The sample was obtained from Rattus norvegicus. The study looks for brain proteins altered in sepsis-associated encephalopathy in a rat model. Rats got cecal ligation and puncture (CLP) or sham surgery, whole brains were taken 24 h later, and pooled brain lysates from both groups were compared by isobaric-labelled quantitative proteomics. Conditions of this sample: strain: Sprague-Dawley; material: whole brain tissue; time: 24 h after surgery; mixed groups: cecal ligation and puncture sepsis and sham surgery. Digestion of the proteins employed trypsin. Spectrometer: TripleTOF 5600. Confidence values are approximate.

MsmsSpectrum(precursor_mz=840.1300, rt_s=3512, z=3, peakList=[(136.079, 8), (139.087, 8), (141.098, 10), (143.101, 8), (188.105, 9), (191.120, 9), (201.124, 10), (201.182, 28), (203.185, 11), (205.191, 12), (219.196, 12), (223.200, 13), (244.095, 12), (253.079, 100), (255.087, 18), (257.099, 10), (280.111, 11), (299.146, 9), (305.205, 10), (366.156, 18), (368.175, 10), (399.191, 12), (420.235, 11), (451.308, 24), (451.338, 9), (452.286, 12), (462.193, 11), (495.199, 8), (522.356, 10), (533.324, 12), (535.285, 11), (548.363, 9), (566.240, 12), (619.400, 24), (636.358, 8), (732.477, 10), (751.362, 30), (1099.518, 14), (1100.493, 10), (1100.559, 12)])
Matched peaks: y2 522.356, y3 619.400, b3 636.358, b7 1099.518
Best candidate: [iTRAQ8plex]-TETDFSNLFAQDLLPAK[iTRAQ8plex], probability 90%
PTMs: an iTRAQ 8-plex tag on the N-terminus and an iTRAQ 8-plex tag on K17 | Formula: C100[13C]14H180N26[15N]2O35 | Monoisotopic mass: 2517.3576 Da | Precursor error: +4.2 ppm | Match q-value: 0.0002 | Source protein: Glutamate decarboxylase 1 (Gad1, P18088) | Protein positions: 90-106